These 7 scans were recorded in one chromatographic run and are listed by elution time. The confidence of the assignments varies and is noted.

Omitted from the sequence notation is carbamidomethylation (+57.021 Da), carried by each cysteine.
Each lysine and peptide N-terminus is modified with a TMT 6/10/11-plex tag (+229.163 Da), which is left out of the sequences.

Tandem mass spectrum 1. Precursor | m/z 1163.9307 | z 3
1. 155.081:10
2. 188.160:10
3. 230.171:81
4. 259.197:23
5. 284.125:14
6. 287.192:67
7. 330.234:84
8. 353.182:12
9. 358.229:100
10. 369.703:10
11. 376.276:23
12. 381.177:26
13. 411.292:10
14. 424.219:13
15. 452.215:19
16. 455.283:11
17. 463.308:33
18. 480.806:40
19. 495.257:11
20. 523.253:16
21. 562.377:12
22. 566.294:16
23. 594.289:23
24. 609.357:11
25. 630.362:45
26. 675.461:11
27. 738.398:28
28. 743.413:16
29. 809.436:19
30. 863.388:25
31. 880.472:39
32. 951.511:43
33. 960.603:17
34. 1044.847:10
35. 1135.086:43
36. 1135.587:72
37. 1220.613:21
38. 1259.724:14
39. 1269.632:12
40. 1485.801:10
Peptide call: GAPPGEAAAPGDGPGGGGSGGLSPEPSDRELVSK picked at isotope +1
Est. probability: 90%
Other possibilities: nothing close
Fragment matches:
1. 155.081:10 <int. PG>
2. 188.160:10 <?>
3. 230.171:81 <whole tag>
4. 259.197:23 <a1>
5. 284.125:14 <int. PGE>
6. 287.192:67 <b1>
7. 330.234:84 <a2>
8. 353.182:12 <?>
9. 358.229:100 <b2>
10. 369.703:10 <?>
11. 376.276:23 <y1>
12. 381.177:26 <int. PPGE>
13. 411.292:10 <?>
14. 424.219:13 <?>
15. 452.215:19 <int. PPGEA>
16. 455.283:11 <b3>
17. 463.308:33 <y2>
18. 480.806:40 <y6²⁺>
19. 495.257:11 <?>
20. 523.253:16 <int. PPGEAA>
21. 562.377:12 <y3>
22. 566.294:16 <?>
23. 594.289:23 <?>
24. 609.357:11 <b5>
25. 630.362:45 <y9²⁺>
26. 675.461:11 <y4>
27. 738.398:28 <b6>
28. 743.413:16 <y11²⁺>
29. 809.436:19 <b7>
30. 863.388:25 <?>
31. 880.472:39 <b8>
32. 951.511:43 <b9>
33. 960.603:17 <y6>
34. 1044.847:10 <?>
35. 1135.086:43 <y22²⁺>
36. 1135.587:72 <y22²⁺ 13C>
37. 1220.613:21 <b12>
38. 1259.724:14 <y9>
39. 1269.632:12 <y25²⁺>
40. 1485.801:10 <y11>

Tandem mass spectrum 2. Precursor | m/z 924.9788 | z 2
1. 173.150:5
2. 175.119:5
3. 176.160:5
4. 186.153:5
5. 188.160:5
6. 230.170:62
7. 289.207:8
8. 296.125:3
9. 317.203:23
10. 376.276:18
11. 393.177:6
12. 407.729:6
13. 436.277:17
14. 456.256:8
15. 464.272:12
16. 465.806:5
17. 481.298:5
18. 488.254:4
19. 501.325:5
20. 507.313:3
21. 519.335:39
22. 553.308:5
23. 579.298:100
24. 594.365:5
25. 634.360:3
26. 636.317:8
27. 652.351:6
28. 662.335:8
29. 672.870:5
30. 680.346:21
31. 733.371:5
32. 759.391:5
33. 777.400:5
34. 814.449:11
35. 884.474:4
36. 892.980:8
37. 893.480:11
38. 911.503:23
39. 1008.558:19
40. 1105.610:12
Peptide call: SFDTPPPPM[Oxidation]DE[Methyl]K
Est. probability: 70%
Other possibilities: SFDTPPP[Oxidation]PMDE[Methyl]K - 10%; SFDTPPPP[Oxidation]MDE[Methyl]K - 10%
The doubt is over which residue is modified.
Fragment matches, taking the likeliest candidate:
1. 173.150:5 <?>
2. 175.119:5 <?>
3. 176.160:5 <?>
4. 186.153:5 <?>
5. 188.160:5 <?>
6. 230.170:62 <whole tag>
7. 289.207:8 <a1>
8. 296.125:3 <?>
9. 317.203:23 <b1>
10. 376.276:18 <y1>
11. 393.177:6 <?>
12. 407.729:6 <?>
13. 436.277:17 <a2>
14. 456.256:8 <y6-CH4SO²⁺>
15. 464.272:12 <b2>
16. 465.806:5 <?>
17. 481.298:5 <?>
18. 488.254:4 <y6²⁺>
19. 501.325:5 <y2-H2O>
20. 507.313:3 <?>
21. 519.335:39 <y2>
22. 553.308:5 <?>
23. 579.298:100 <b3>
24. 594.365:5 <?>
25. 634.360:3 <y3>
26. 636.317:8 <?>
27. 652.351:6 <a4>
28. 662.335:8 <b4-H2O>
29. 672.870:5 <?>
30. 680.346:21 <b4>
31. 733.371:5 <?>
32. 759.391:5 <b5-H2O>
33. 777.400:5 <b5>
34. 814.449:11 <y5-CH4SO>
35. 884.474:4 <?>
36. 892.980:8 <p-CH4SO²⁺>
37. 893.480:11 <p-CH4SO²⁺ 13C>
38. 911.503:23 <y6-CH4SO>
39. 1008.558:19 <y7-CH4SO>
40. 1105.610:12 <y8-CH4SO>

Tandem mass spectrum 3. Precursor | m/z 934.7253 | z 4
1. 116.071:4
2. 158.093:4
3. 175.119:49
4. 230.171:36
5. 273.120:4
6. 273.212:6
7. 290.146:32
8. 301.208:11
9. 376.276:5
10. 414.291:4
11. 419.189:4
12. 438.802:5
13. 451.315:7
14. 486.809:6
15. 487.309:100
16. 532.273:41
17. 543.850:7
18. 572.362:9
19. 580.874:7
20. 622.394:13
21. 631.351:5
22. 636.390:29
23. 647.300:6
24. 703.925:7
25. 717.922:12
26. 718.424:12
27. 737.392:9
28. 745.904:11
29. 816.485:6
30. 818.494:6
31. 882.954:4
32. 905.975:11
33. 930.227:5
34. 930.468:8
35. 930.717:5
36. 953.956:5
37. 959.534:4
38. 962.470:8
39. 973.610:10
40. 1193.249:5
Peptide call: ALKSDIGQYTCDCGTDQTSGKLDIEDR picked at isotope +2
Est. probability: 99%
Other possibilities: nothing close
Fragment matches:
1. 116.071:4 <?>
2. 158.093:4 <y1-NH3>
3. 175.119:49 <y1>
4. 230.171:36 <whole tag>
5. 273.120:4 <y2-NH3>
6. 273.212:6 <a1>
7. 290.146:32 <y2>
8. 301.208:11 <b1>
9. 376.276:5 <?>
10. 414.291:4 <b2>
11. 419.189:4 <y3>
12. 438.802:5 <?>
13. 451.315:7 <?>
14. 486.809:6 <?>
15. 487.309:100 <b5²⁺>
16. 532.273:41 <y4>
17. 543.850:7 <b6²⁺>
18. 572.362:9 <b7²⁺>
19. 580.874:7 <?>
20. 622.394:13 <?>
21. 631.351:5 <y9²⁺>
22. 636.390:29 <b8²⁺>
23. 647.300:6 <y5>
24. 703.925:7 <?>
25. 717.922:12 <b9²⁺>
26. 718.424:12 <b9²⁺ 13C>
27. 737.392:9 <y11-NH3²⁺>
28. 745.904:11 <y11²⁺>
29. 816.485:6 <?>
30. 818.494:6 <?>
31. 882.954:4 <?>
32. 905.975:11 <b12²⁺>
33. 930.227:5 <?>
34. 930.468:8 <?>
35. 930.717:5 <?>
36. 953.956:5 <y15-NH3²⁺>
37. 959.534:4 <?>
38. 962.470:8 <y15²⁺>
39. 973.610:10 <b5>
40. 1193.249:5 <?>

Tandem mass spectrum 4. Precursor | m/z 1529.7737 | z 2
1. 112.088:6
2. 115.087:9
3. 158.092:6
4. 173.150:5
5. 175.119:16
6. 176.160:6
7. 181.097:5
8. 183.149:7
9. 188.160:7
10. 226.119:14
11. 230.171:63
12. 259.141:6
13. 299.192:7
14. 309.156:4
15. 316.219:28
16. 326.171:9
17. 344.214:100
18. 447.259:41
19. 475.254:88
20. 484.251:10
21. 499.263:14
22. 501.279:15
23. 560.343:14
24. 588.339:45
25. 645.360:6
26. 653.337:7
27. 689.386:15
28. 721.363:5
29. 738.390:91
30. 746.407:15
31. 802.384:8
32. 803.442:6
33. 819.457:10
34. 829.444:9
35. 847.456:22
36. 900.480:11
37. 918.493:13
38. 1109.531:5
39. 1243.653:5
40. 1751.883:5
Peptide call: NMITGTAPLDGCILVVAANDGPM[Oxidation]PQTR picked at isotope +1
Est. probability: 75%
Other possibilities: NMITGTAPLDGCILVVAANDGP[Oxidation]MPQTR picked at isotope +1 - 15%
The doubt is over which residue is modified.
Fragment matches, taking the likeliest candidate:
1. 112.088:6 <immonium R-NH3>
2. 115.087:9 <?>
3. 158.092:6 <y1-NH3>
4. 173.150:5 <?>
5. 175.119:16 <y1>
6. 176.160:6 <?>
7. 181.097:5 <?>
8. 183.149:7 <?>
9. 188.160:7 <?>
10. 226.119:14 <int. PQ>
11. 230.171:63 <whole tag>
12. 259.141:6 <y2-NH3>
13. 299.192:7 <?>
14. 309.156:4 <?>
15. 316.219:28 <a1>
16. 326.171:9 <int. PLD>
17. 344.214:100 <b1>
18. 447.259:41 <a2>
19. 475.254:88 <b2>
20. 484.251:10 <y4-NH3>
21. 499.263:14 <?>
22. 501.279:15 <y4>
23. 560.343:14 <a3>
24. 588.339:45 <b3>
25. 645.360:6 <?>
26. 653.337:7 <?>
27. 689.386:15 <b4>
28. 721.363:5 <?>
29. 738.390:91 <y7-CH4SO>
30. 746.407:15 <b5>
31. 802.384:8 <y7>
32. 803.442:6 <?>
33. 819.457:10 <a6>
34. 829.444:9 <b6-H2O>
35. 847.456:22 <b6>
36. 900.480:11 <b7-H2O>
37. 918.493:13 <b7>
38. 1109.531:5 <y11-CH4SO>
39. 1243.653:5 <b10>
40. 1751.883:5 <?>

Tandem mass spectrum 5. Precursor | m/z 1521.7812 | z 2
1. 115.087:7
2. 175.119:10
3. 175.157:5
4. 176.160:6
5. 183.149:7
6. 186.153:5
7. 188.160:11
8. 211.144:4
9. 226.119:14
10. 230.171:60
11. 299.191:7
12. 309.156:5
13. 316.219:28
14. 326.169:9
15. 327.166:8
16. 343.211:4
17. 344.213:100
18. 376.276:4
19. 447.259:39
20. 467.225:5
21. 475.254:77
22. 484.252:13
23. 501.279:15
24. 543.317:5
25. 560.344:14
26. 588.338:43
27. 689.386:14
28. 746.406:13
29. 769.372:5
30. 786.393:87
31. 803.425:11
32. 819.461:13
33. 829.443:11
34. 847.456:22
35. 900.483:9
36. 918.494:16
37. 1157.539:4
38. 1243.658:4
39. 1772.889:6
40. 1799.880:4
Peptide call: NMITGTAPLDGCILVVAANDGPMPQTR picked at isotope +1
Est. probability: 90%
Other possibilities: nothing close
Fragment matches:
1. 115.087:7 <?>
2. 175.119:10 <y1>
3. 175.157:5 <?>
4. 176.160:6 <?>
5. 183.149:7 <int. PL-CO>
6. 186.153:5 <?>
7. 188.160:11 <?>
8. 211.144:4 <int. PL>
9. 226.119:14 <int. PQ>
10. 230.171:60 <whole tag>
11. 299.191:7 <?>
12. 309.156:5 <int. PQT-H2O>
13. 316.219:28 <a1>
14. 326.169:9 <int. PLD>
15. 327.166:8 <int. PQT>
16. 343.211:4 <?>
17. 344.213:100 <b1>
18. 376.276:4 <?>
19. 447.259:39 <a2>
20. 467.225:5 <?>
21. 475.254:77 <b2>
22. 484.252:13 <y4-NH3>
23. 501.279:15 <y4>
24. 543.317:5 <?>
25. 560.344:14 <a3>
26. 588.338:43 <b3>
27. 689.386:14 <b4>
28. 746.406:13 <b5>
29. 769.372:5 <y7-NH3>
30. 786.393:87 <y7>
31. 803.425:11 <?>
32. 819.461:13 <a6>
33. 829.443:11 <b6-H2O>
34. 847.456:22 <b6>
35. 900.483:9 <b7-H2O>
36. 918.494:16 <b7>
37. 1157.539:4 <y11>
38. 1243.658:4 <b10>
39. 1772.889:6 <?>
40. 1799.880:4 <?>

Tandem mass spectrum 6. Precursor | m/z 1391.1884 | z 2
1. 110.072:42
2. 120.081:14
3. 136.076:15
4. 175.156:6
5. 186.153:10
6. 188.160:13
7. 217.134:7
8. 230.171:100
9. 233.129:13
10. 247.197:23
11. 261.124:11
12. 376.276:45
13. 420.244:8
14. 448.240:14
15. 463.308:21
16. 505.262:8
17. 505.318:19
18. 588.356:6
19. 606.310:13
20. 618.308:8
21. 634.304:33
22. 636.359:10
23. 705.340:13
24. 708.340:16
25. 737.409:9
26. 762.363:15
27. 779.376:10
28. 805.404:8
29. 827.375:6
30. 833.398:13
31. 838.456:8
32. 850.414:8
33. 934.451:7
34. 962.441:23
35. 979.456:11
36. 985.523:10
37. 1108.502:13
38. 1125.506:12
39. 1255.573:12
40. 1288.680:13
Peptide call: W[Dioxidation]GEAGAEYVVESTGVFTTMEK
Est. probability: 90%
Other possibilities: nothing close
Fragment matches:
1. 110.072:42 <?>
2. 120.081:14 <immonium F>
3. 136.076:15 <immonium Y>
4. 175.156:6 <?>
5. 186.153:10 <?>
6. 188.160:13 <?>
7. 217.134:7 <?>
8. 230.171:100 <whole tag>
9. 233.129:13 <?>
10. 247.197:23 <?>
11. 261.124:11 <?>
12. 376.276:45 <y1>
13. 420.244:8 <a1>
14. 448.240:14 <b1>
15. 463.308:21 <?>
16. 505.262:8 <b2>
17. 505.318:19 <y2>
18. 588.356:6 <?>
19. 606.310:13 <a3>
20. 618.308:8 <?>
21. 634.304:33 <b3>
22. 636.359:10 <y3>
23. 705.340:13 <b4>
24. 708.340:16 <?>
25. 737.409:9 <y4>
26. 762.363:15 <b5>
27. 779.376:10 <?>
28. 805.404:8 <a6>
29. 827.375:6 <?>
30. 833.398:13 <b6>
31. 838.456:8 <y5>
32. 850.414:8 <?>
33. 934.451:7 <a7>
34. 962.441:23 <b7>
35. 979.456:11 <?>
36. 985.523:10 <y6>
37. 1108.502:13 <?>
38. 1125.506:12 <b8>
39. 1255.573:12 <?>
40. 1288.680:13 <?>

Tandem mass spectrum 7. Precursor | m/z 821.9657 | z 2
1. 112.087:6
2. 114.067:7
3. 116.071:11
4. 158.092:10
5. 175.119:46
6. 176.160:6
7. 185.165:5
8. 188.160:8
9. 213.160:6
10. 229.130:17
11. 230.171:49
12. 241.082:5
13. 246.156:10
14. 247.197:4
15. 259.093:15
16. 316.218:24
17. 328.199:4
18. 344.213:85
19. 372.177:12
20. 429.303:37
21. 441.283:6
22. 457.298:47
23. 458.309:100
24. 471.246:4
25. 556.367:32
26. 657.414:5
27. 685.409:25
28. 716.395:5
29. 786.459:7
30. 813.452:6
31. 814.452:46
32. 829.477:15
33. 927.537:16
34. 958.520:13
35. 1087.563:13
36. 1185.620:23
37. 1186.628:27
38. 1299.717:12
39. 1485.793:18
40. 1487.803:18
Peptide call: NIVEEIE[Methyl]DLVAR
Est. probability: 70%
Other possibilities: NIVEEIED[Methyl]LVAR - 15%
The doubt is over which residue is modified.
Fragment matches, taking the likeliest candidate:
1. 112.087:6 <immonium R-NH3>
2. 114.067:7 <?>
3. 116.071:11 <?>
4. 158.092:10 <y1-NH3>
5. 175.119:46 <y1>
6. 176.160:6 <?>
7. 185.165:5 <int. IV-CO>
8. 188.160:8 <?>
9. 213.160:6 <int. IV>
10. 229.130:17 <y2-NH3>
11. 230.171:49 <whole tag>
12. 241.082:5 <int. EE-H2O>
13. 246.156:10 <y2>
14. 247.197:4 <?>
15. 259.093:15 <int. EE>
16. 316.218:24 <a1>
17. 328.199:4 <y3-NH3>
18. 344.213:85 <b1>
19. 372.177:12 <int. EEI>
20. 429.303:37 <a2>
21. 441.283:6 <y4-NH3>
22. 457.298:47 <b2>
23. 458.309:100 <y4>
24. 471.246:4 <y8-NH3²⁺>
25. 556.367:32 <b3>
26. 657.414:5 <a4>
27. 685.409:25 <b4>
28. 716.395:5 <y6>
29. 786.459:7 <a5>
30. 813.452:6 <p-NH3²⁺>
31. 814.452:46 <b5>
32. 829.477:15 <y7>
33. 927.537:16 <b6>
34. 958.520:13 <y8>
35. 1087.563:13 <y9>
36. 1185.620:23 <b8>
37. 1186.628:27 <y10>
38. 1299.717:12 <y11>
39. 1485.793:18 <?>
40. 1487.803:18 <?>

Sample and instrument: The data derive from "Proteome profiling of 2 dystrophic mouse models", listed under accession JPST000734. Source organism: Mus musculus. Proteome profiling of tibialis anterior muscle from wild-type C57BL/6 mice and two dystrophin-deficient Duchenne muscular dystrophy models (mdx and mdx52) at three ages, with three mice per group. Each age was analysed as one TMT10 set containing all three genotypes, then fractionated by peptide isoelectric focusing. Sample details: strain: C57BL/6 background; material: tibialis anterior muscle; health: mixed: healthy and Duchenne muscular dystrophy models; multiplexed genotypes: wild type, mdx, mdx52 (3 mice each); fraction: IEF fraction 26. Enzyme: trypsin. Instrument = Q Exactive; fragmentation = HCD.